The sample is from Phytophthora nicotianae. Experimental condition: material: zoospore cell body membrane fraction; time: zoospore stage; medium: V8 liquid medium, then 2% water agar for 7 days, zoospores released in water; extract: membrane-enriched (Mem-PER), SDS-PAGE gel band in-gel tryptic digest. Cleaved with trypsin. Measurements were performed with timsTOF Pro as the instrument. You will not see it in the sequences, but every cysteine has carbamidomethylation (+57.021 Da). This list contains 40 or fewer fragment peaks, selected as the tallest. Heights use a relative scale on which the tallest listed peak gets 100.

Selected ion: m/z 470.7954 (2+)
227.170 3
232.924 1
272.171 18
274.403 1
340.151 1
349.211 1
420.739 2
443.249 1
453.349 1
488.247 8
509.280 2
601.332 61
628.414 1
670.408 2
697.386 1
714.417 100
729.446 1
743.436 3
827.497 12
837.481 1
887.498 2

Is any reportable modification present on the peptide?
No.

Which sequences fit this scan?
LLIITDPR
Certainty: 98%

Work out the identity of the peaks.
y(2) 272.171 | internal-IITD 443.249 | b(4) 453.349 | y(4) 488.247 | y(5) 601.332 | y(6)-NH3 697.386 | y(6) 714.417 | y(7) 827.497